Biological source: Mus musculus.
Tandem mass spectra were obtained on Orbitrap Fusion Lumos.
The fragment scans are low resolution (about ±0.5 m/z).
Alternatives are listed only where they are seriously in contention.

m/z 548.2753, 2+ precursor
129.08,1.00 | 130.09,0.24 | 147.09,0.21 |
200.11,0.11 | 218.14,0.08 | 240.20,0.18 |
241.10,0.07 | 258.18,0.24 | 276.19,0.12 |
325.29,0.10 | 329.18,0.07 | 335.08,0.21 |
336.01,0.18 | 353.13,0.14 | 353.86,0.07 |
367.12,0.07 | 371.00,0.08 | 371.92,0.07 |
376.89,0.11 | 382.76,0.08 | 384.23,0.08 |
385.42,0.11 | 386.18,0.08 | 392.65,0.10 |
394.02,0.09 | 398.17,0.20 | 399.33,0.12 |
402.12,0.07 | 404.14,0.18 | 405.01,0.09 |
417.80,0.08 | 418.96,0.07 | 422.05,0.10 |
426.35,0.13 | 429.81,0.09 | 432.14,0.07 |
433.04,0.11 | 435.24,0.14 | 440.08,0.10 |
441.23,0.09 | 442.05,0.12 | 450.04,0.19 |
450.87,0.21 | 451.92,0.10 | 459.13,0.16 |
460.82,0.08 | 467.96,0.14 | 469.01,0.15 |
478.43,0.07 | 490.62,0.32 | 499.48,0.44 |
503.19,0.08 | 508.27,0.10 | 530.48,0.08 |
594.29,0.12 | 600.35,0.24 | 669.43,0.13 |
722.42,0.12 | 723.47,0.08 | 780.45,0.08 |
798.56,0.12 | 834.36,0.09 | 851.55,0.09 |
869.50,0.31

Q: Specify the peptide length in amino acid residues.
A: It has 9 residues.

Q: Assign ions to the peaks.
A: y1 +K = 147.09; y2 +E = 276.19; y3 +K = 404.14; y4 +V = 503.19; y5 +P = 600.35; y6++ +S(ph) = 384.23; b2 +KA = 200.11; b3 +E = 329.18; y1-H2O = 129.08; y2-H2O = 258.18; y6-H3PO4 = 669.43; y7-H3PO4 = 798.56; y8-H3PO4 = 869.50; b4-H3PO4 = 398.17; b6-H3PO4 = 594.29; b7-H3PO4 = 722.42; b8-H3PO4 = 851.55; p-H3PO4++ = 499.48

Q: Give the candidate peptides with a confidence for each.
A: {"KAES(ph)PVKEK": "high, 99%"}

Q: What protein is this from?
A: Neurofilament medium polypeptide (Nefm, P08553), residues 666 to 674.

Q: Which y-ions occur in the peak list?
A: y1, y2, y3, y4, y5 and y6.

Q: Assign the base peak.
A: The ion at m/z 129.08 is y1-H2O, corresponding to the last residue (K), charge 1+ after loss of water.

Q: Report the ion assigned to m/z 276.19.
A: The peak at m/z 276.19 comes from y2, that is, the last 2 residues (EK), charge 1+.